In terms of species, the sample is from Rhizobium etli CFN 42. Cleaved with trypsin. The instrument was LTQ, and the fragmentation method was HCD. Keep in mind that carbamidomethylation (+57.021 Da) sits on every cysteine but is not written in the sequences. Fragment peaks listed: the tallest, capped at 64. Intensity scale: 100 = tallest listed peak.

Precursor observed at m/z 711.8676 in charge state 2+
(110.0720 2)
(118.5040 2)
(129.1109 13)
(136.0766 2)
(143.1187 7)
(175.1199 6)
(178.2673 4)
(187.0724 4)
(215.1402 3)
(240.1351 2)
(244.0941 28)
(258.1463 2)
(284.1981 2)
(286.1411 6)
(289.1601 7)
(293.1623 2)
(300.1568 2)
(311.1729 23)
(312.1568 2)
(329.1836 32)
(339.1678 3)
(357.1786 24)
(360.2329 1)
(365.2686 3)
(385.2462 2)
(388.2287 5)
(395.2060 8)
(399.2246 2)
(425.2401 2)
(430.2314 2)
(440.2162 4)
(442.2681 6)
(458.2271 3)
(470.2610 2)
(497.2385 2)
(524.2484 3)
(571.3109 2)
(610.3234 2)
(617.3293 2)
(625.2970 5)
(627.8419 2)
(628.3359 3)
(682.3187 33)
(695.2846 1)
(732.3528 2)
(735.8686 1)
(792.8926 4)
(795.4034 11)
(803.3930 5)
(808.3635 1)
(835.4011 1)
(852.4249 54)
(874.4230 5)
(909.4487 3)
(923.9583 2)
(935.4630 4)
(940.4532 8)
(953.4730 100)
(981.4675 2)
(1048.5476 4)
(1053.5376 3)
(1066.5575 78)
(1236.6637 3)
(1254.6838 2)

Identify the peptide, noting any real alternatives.
#1 ADGIITGLGTEGYR | secure, 99%

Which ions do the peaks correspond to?
m/z 136.0766: Imm-Y
m/z 175.1199: y1
m/z 187.0724: b2
m/z 215.1402: int(IT)
m/z 244.0941: b3
m/z 284.1981: int(GII)
m/z 286.1411: int(DGI)
m/z 329.1836: a4
m/z 339.1678: b4-H2O
m/z 357.1786: b4
m/z 385.2462: int(GIIT)
m/z 395.2060: y3
m/z 399.2246: int(DGII)
m/z 442.2681: a5
m/z 470.2610: b5
m/z 524.2484: y4
m/z 571.3109: b6
m/z 610.3234: b7-H2O
m/z 625.2970: y5
m/z 628.3359: b7
m/z 682.3187: y6
m/z 795.4034: y7
m/z 835.4011: y8-NH3
m/z 852.4249: y8
m/z 935.4630: y9-H2O
m/z 953.4730: y9
m/z 1048.5476: y10-H2O
m/z 1066.5575: y10
m/z 1236.6637: y12

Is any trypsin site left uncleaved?
Missed cleavages: none.

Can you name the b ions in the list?
b2, b3, b4, b5, b6 and b7.

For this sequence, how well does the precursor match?
The computed m/z is 711.8648; the error is therefore +3.9 ppm.

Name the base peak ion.
m/z 953.4730 represents y9, namely the last 9 residues (TGLGTEGYR), charge 1+.